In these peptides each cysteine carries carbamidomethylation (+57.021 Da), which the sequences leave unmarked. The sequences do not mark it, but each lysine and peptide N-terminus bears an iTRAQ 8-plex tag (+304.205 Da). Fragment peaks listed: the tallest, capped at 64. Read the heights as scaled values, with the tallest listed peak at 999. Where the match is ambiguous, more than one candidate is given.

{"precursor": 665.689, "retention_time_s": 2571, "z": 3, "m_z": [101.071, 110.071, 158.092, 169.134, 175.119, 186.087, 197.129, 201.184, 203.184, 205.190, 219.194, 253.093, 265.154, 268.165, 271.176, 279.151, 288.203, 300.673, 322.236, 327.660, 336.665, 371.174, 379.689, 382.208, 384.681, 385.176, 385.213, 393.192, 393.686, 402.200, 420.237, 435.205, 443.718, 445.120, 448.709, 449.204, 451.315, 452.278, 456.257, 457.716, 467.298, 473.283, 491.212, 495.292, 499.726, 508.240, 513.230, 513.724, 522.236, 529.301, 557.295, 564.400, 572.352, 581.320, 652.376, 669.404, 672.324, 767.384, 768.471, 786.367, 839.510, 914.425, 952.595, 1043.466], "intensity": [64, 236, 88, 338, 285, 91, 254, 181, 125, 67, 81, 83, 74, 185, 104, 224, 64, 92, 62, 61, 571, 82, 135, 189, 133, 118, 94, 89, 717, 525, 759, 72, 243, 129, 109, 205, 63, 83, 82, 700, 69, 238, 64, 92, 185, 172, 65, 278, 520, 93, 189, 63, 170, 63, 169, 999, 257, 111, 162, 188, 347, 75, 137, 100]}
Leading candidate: DHDNQEIAVPVANLR
Certainty: high
Mods: only the fixed ones
Explained intensity: 78%
Bonds covered: 13 of 14
Precursor neutral mass: 1994.045 Da
Order not fixed by the main ion series: A12-N13
Interpreted peaks: 101.071 [imm. Q], 110.071 [imm. H], 158.092 [y1-NH3], 169.134 [int(VP-CO)], 175.119 [y1], 186.087 [int(AN)], 197.129 [int(VP)], 253.093 [int(HD)], 268.165 [int(AVP)], 271.176 [y2-NH3], 279.151 [b2++], 288.203 [y2], 327.660 [b3-H2O++], 336.665 [b3++], 382.208 [int(PVAN)], 384.681 [b4-H2O++], 385.176 [b4-NH3++], 385.213 [y3-NH3], 393.686 [b4++], 420.237 [b1], 448.709 [b5-H2O++], 449.204 [b5-NH3++], 456.257 [y4-NH3], 457.716 [b5++], 473.283 [y4], 495.292 [int(PVANL)], 513.230 [b6-H2O++], 513.724 [b6-NH3++], 522.236 [b6++], 529.301 [a2], 557.295 [b2], 572.352 [y5], 652.376 [y6-NH3], 669.404 [y6], 672.324 [b3], 768.471 [y7], 786.367 [b4], 839.510 [y8], 914.425 [b5], 952.595 [y9], 1043.466 [b6]

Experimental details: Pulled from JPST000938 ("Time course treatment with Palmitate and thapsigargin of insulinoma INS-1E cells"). Taxonomy: Rattus rattus. The sample: material: INS-1E insulinoma cells; strain: INS-1E. Digestion was done with trypsin. Acquisition: HCD on LTQ Orbitrap Velos.